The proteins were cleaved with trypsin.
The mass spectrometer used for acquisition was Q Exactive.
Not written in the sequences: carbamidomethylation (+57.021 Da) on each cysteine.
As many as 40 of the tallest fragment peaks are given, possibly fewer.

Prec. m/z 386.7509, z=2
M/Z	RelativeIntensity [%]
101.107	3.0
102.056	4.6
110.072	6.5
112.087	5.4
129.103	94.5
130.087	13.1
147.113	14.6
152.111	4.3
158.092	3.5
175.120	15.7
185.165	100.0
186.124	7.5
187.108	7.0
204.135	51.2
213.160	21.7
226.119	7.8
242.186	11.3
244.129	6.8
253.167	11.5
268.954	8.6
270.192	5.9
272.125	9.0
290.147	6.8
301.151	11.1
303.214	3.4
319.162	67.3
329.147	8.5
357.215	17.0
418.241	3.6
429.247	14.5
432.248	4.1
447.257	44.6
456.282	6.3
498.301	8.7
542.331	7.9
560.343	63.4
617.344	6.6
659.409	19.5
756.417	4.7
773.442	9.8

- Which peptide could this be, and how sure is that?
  {"LVIKDGK": "99%"}

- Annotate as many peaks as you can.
  147.113 y1
204.135 y2
319.162 y3
447.257 y4
560.343 y5
659.409 y6
213.160 b2
129.103 y1-H2O
130.087 y1-NH3
186.124 y2-H2O
187.108 y2-NH3
301.151 y3-H2O
429.247 y4-H2O
542.331 y5-H2O
185.165 a2
242.186 IK internal
244.129 KD internal
357.215 IKD internal
456.282 VIKD internal
101.107 imm. K

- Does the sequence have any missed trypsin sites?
  The missed-cleavage count is 1, with no cut after K4.

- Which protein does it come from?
  Lipoprotein (HMPREF9195_01444, A0AA87NQL0, Treponema medium), residues 227 to 233.